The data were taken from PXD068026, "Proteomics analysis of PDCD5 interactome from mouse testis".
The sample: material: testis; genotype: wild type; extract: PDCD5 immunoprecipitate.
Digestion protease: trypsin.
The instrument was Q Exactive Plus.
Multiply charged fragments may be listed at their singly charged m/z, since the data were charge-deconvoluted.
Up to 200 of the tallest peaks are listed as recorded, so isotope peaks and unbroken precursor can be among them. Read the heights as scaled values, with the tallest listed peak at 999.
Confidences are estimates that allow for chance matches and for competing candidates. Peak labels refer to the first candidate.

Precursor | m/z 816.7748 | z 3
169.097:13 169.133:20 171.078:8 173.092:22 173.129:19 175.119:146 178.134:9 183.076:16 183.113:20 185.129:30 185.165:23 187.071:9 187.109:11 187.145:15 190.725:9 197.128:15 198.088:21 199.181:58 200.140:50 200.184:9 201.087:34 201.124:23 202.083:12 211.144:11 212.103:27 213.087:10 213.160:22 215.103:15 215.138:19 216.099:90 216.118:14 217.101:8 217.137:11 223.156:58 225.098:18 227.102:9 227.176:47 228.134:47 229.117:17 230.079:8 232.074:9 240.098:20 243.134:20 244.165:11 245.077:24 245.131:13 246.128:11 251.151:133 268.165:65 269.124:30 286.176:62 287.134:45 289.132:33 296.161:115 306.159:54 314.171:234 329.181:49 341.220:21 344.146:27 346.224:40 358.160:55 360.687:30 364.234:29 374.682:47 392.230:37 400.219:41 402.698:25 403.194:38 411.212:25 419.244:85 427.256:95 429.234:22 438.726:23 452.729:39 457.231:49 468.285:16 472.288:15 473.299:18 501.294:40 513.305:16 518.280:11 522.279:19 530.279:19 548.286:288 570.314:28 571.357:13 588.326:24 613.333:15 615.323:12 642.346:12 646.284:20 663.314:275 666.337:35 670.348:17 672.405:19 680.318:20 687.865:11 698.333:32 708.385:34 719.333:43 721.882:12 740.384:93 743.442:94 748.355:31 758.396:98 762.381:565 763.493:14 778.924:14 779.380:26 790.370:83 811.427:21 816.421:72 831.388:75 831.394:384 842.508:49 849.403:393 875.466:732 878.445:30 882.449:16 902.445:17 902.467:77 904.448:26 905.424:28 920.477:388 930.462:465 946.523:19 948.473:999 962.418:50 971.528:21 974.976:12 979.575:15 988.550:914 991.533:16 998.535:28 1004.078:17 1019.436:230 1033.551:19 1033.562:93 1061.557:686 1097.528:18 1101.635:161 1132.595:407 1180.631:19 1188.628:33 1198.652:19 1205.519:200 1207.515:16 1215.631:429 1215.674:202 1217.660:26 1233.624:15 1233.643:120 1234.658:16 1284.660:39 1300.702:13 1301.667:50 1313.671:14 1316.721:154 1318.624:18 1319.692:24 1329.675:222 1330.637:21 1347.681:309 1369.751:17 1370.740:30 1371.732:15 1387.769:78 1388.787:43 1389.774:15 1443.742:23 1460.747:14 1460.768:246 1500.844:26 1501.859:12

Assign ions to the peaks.
948.473 b8; 988.550 y8; 875.466 y7; 1061.557 b9; 762.381 y6; 930.462 b8-H2O; 1215.631 b11-H2O; 1132.595 b10; 849.403 b7; 920.477 a8; 831.394 b7-H2O; 1347.681 b12; 548.286 y4; 663.314 y5; 1460.768 b13; 1329.675 b12-H2O; 1215.674 y10; 1101.635 y9; 1316.721 y11; 175.119 y1; 251.151 b2; 1233.643 b11; 1033.562 a9; 216.099 internal TN; 419.244 y3; 1387.769 y12; 268.165 internal IAT-H2O; 286.176 internal IAT; 199.181 internal LL-CO; 223.156 a2; 358.160 internal DEI; 306.159 y2; 200.140 internal NI-CO; 329.181 internal TNI; 457.231 internal LVDE; 374.682 b6++; 227.176 internal LL; 228.134 internal NI; 287.134 internal ATN; 400.219 internal IATN; 501.294 b4; 346.224 b3-H2O; 289.132 y2-NH3; 748.355 b6; 269.124 internal ATN-H2O; 185.129 internal IA; 1370.740 y12-NH3; 364.234 b3; 570.314 b5-H2O; 344.146 internal VDE; 1500.844 y13; 245.077 internal DE; 588.326 b5; 1319.692 a12; 1443.742 b13-NH3; 185.165 internal VI-CO; 201.124 internal TV; 173.092 internal AT; 429.234 y7-H2O++; 213.160 internal VI; 971.528 y8-NH3; 341.220 internal NIL; 198.088 internal TN-H2O; 183.113 internal TV-H2O; 243.134 internal EI; 646.284 y5-NH3; 530.279 y4-H2O; 1198.652 y10-NH3; 215.138 internal EI-CO; 173.129 internal TV-CO; 522.279 b9-H2O++; 473.299 a4; 225.098 internal HS; 1369.751 y12-H2O; 215.103 internal VD; 1371.732 y12-NH3 isotope; 778.924 b14-NH3++; 245.131 internal IM; 1501.859 y13 isotope; 721.882 b13-H2O++; 217.137 internal IM-CO; 187.109 internal VD-CO; 200.184 internal LL-CO isotope; 217.101 internal TN isotope

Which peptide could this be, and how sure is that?
HLLHSC(+57.02)TVIATNILLVDEIMR (99%)

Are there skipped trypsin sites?
None were missed.

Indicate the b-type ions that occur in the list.
b2, b3, b4, b5, b6, b7, b8, b9, b10, b11, b12 and b13.

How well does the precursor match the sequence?
m/z (calc) = 816.7749; error = -0.1 ppm.

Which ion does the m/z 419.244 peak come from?
mz=419.244; ion=y3; description=the last 3 residues (IMR), charge 1+